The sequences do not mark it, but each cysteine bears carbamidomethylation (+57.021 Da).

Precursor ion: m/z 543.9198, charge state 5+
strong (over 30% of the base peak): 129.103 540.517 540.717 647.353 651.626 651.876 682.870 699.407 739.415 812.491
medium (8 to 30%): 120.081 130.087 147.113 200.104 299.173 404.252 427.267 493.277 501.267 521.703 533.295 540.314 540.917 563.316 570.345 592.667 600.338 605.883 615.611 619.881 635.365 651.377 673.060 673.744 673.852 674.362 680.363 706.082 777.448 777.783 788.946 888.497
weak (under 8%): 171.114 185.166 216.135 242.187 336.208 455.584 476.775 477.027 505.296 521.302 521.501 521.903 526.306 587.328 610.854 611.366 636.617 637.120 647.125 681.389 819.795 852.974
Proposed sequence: LGSKDVVIKAQVLAGGRGKGTFESGLK
How sure: very high
Alternatives: none close
Molecular formula: C120H207N35O36; Precursor mass error: +6.7 ppm; Share of listed intensity explained: 79%; Bonds covered: 17 of 26; Source protein: Succinate--CoA ligase [ADP-forming] subunit beta, mitochondrial (SUCLA2, Q9P2R7)
Peak identities:
120.081	immonium F
129.103	y1-H2O
130.087	y1-NH3
147.113	y1
171.114	b2
200.104	int(AQ)
216.135	int(SK)
242.187	y2-H2O
299.173	int(AQV)
404.252	y4
427.267	int(KAQV)
455.584	y14+++
493.277	y15+++
501.267	b5
521.302	y26^5
521.501	y26^5 M+1
521.703	y26^5 M+2
521.903	y26^5 M+3
526.306	y16+++
533.295	y5
540.314	precursor-H2O^5
540.517	precursor-NH3^5
540.717	precursor-NH3^5 M+1
540.917	precursor-NH3^5 M+2
570.345	b11++
592.667	y18+++
600.338	b6
611.366	b12-NH3++
619.881	b12++
635.365	y19+++
647.353	y13++
673.060	y20+++
674.362	y14-NH3++
680.363	y6
681.389	b7-H2O
682.870	y14++
699.407	b7
706.082	y21+++
739.415	y15++
777.448	y23+++
777.783	y23+++ M+1
788.946	y16++
812.491	b8
852.974	y17++
888.497	y18++

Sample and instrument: Source species: Homo sapiens. The proteins were cleaved with trypsin. Fragmentation used: HCD.